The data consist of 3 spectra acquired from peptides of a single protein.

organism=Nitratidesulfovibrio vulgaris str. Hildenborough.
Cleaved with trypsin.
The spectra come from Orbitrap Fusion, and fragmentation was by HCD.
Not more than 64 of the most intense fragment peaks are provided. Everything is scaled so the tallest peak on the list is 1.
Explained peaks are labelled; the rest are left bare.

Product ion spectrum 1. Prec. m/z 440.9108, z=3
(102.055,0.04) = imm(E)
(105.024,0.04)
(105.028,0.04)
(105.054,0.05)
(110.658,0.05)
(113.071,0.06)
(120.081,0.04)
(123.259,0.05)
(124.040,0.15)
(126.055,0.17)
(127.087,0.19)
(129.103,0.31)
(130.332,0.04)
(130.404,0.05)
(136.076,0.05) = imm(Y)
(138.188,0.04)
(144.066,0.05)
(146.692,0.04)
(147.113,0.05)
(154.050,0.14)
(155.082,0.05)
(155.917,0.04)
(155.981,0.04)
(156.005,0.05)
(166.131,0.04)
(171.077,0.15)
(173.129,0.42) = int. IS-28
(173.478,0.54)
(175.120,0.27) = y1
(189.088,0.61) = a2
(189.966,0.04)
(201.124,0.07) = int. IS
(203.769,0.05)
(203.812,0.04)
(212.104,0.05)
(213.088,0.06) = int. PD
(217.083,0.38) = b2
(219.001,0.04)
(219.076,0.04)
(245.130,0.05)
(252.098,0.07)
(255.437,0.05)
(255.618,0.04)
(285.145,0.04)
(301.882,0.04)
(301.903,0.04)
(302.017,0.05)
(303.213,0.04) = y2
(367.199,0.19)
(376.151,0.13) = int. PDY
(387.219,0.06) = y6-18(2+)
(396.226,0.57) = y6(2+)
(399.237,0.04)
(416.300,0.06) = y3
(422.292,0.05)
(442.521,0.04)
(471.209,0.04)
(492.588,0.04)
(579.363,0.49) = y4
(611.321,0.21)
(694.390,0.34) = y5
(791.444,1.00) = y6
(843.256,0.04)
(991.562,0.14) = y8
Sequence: SEISLPDYLKR
Probability correct: 99%

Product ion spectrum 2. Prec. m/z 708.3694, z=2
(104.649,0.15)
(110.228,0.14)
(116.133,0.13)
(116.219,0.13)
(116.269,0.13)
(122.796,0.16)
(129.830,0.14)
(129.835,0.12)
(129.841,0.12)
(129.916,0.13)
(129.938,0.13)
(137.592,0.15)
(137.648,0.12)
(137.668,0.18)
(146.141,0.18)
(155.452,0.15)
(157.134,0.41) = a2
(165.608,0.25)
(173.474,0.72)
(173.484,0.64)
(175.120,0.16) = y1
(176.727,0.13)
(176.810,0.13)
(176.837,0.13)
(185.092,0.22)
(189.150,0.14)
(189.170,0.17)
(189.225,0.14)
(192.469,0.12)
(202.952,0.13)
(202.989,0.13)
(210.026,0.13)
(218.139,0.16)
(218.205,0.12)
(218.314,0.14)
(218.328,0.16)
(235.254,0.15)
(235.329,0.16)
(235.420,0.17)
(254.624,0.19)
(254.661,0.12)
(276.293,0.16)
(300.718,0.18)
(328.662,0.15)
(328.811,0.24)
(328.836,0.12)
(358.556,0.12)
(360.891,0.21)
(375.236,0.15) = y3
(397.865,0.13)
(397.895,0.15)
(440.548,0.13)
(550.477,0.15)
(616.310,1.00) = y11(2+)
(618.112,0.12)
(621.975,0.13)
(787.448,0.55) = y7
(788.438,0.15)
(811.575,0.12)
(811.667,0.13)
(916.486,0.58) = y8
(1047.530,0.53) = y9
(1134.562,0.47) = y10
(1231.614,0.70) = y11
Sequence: ALPSMEGQNLVTR
Probability correct: 99%

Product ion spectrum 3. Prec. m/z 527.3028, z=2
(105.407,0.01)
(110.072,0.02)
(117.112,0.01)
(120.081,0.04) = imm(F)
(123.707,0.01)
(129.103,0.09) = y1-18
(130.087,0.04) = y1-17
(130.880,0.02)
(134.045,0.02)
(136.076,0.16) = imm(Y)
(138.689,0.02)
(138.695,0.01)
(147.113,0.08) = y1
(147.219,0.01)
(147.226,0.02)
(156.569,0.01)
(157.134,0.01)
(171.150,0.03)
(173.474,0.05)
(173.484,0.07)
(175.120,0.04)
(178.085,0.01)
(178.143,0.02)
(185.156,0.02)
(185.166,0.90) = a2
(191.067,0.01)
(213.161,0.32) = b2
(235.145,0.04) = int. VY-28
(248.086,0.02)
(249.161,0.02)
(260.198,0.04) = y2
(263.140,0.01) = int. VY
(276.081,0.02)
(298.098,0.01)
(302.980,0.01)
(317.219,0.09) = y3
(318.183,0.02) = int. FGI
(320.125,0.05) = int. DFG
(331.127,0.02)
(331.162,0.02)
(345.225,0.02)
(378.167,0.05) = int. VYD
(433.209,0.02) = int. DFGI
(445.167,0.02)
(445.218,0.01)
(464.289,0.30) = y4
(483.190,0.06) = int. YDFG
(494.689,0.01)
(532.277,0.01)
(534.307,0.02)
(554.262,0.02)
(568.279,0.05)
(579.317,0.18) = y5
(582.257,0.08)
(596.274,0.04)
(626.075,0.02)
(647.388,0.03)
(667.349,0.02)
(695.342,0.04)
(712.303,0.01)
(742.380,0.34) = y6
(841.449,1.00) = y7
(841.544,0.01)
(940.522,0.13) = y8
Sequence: LVVYDFGIK
Probability correct: 99%

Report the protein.
Carbamoyl phosphate synthase small chain (carA, Q726J4).

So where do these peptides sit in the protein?
SEISLPDYLKR (92-102), ALPSMEGQNLVTR (146-158), LVVYDFGIK (191-199).

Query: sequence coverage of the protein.
33 of 375 residues, which is 9%.